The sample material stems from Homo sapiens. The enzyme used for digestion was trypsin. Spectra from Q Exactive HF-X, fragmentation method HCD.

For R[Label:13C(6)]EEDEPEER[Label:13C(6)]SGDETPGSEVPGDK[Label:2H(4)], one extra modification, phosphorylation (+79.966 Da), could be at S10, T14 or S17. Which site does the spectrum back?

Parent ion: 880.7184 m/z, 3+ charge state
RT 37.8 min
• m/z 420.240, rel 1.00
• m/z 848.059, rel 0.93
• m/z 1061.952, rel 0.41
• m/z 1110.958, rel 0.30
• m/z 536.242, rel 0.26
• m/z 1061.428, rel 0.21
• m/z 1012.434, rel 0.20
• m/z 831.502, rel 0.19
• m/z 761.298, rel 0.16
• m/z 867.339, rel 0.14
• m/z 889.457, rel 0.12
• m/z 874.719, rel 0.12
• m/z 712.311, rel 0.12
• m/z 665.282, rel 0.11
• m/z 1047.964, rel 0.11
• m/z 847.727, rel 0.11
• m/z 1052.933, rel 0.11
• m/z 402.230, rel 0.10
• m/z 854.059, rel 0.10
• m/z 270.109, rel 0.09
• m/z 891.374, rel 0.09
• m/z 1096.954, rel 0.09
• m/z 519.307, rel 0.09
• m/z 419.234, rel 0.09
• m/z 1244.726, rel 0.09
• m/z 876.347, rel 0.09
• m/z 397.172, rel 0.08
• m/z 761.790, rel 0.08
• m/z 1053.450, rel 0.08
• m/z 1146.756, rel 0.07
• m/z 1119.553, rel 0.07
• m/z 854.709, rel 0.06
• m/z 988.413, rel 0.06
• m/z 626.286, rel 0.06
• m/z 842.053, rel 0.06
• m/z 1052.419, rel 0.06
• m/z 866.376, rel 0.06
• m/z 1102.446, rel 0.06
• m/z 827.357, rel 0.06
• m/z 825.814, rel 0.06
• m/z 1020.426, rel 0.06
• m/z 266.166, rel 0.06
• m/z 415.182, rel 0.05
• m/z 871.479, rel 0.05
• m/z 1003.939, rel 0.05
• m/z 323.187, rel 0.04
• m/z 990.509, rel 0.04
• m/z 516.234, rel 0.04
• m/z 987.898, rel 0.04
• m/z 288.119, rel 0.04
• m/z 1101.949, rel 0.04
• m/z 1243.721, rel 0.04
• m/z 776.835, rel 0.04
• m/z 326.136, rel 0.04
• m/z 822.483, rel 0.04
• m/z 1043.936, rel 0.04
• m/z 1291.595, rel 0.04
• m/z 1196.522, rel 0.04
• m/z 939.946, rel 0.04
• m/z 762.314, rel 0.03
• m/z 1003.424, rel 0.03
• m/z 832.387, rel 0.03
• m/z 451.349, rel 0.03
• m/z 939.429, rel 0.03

S10 fits b12++ at 761.298, b13++ at 825.814 and y11+ at 1119.553; the alternative, T14, fails to. The ion evidence from b12++ at 761.298, b14++ at 876.347 and y9+ at 889.457 matches a modified S10 and not a modification on S17. Assigned site S10: R[Label:13C(6)]EEDEPEER[Label:13C(6)]S[Phospho]GDETPGSEVPGDK[Label:2H(4)].

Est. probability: 99%
Marked peaks: 266.166 [y2+] | 270.109 [int(PGD)] | 323.187 [y3+] | 402.230 [y4-H2O+] | 420.240 [y4+] | 519.307 [y5+] | 536.242 [b4+] | 626.286 [b10-H3PO4++] | 665.282 [b5+] | 712.311 [b12-H3PO4++] | 761.298 [b12++] | 776.835 [b13-H3PO4++] | 825.814 [b13++] | 827.357 [b14-H3PO4++] | 848.059 [p-H3PO4+++] | 866.376 [y16-H2O++] | 867.339 [b14-H2O++] | 874.719 [p-H2O+++] | 876.347 [b14++] | 889.457 [y9+] | 891.374 [b7+] | 939.429 [y18-H3PO4++] | 987.898 [b17-H2O++] | 990.509 [y10+] | 1012.434 [b18-H3PO4++] | 1020.426 [b8+] | 1043.936 [y19-H2O++] | 1052.419 [b18-H2O++] | 1061.428 [b18++] | 1061.952 [b19-H3PO4++] | 1101.949 [b19-H2O++] | 1102.446 [b19-NH3++] | 1110.958 [b19++] | 1119.553 [y11+] | 1196.522 [b22-H3PO4++] | 1291.595 [y13+]